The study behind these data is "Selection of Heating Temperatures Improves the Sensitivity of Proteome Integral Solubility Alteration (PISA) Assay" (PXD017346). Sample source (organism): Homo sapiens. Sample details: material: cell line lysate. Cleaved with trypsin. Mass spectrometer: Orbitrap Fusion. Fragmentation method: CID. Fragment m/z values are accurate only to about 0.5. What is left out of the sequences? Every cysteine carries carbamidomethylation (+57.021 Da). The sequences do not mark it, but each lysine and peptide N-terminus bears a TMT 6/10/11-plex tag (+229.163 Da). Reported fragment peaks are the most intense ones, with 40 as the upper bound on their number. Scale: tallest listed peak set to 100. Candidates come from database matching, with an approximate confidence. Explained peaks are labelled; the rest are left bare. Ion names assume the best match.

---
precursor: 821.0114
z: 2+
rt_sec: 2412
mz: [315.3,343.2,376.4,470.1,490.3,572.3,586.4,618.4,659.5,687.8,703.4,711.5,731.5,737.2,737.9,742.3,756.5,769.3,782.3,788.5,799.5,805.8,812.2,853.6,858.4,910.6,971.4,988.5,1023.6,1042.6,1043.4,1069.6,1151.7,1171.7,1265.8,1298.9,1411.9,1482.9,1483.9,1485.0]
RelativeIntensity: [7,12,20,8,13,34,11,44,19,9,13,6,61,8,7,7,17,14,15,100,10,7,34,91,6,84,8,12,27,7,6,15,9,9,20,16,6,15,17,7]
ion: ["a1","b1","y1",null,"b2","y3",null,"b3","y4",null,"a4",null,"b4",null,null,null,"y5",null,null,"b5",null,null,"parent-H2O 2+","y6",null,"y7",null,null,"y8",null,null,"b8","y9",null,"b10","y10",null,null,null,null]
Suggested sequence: LFQLGPPSPVK - 0.99
Modified residues: only the fixed ones
Monoisotopic mass: 1640.0067 Da
Precursor mass error: +0.9 ppm
Explained intensity: 76%
Bond coverage: 9 of 10
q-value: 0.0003
Precursor neutral mass: 1640.008 Da
Residues whose order the peaks leave open: P9-V10